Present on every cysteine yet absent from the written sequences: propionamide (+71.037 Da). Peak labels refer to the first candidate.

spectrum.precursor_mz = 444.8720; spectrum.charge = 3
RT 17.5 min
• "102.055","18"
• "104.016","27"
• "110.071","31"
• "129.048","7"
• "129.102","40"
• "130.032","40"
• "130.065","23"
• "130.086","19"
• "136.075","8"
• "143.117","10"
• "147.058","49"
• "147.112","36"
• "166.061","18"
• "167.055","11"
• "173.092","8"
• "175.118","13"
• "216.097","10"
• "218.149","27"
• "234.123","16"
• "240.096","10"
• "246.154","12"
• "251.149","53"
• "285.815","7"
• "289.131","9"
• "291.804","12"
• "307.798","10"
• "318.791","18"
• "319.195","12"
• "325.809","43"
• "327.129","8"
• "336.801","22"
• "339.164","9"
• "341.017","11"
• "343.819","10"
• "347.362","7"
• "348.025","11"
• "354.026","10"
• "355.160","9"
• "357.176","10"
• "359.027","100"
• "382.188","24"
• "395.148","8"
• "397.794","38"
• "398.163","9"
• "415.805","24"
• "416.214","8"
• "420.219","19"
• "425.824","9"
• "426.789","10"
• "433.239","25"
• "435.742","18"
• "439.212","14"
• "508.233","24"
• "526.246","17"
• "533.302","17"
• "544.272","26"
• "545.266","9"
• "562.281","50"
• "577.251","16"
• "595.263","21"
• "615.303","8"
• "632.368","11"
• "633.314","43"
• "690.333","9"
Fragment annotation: 102.055 [E immonium] | 110.071 [H immonium] | 129.102 [y1-H2O] | 130.086 [y1-NH3] | 147.112 [y1] | 218.149 [y2] | 251.149 [b2] | 319.195 [y3] | 382.188 [b3] | 416.214 [y4-NH3] | 433.239 [y4] | 439.212 [b4] | 508.233 [b5-H2O] | 526.246 [b5] | 544.272 [y5-H2O] | 562.281 [y5] | 615.303 [y6-H2O] | 633.314 [y6]
Candidate: IHMGSCAENTAK - 99%
Formula: C53H89N17O19S2 | Mass error: -1.5 ppm | Intensity explained: 38% | Backbone bonds with an ion: 10 of 11 | Source protein: Acetyl-CoA acetyltransferase, mitochondrial (ACAT1, P24752) | Organism: Homo sapiens | Stretches of unproven order: I1-H2

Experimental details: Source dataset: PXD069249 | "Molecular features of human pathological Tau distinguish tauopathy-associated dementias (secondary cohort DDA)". The sample was sourced from Homo sapiens. The sample: material: brain tissue, Brodmann area 39; extract: sarkosyl-insoluble fraction; clinical group: corticobasal degeneration. Enzyme used for proteolysis: trypsin. Measured on Q Exactive HF (HCD).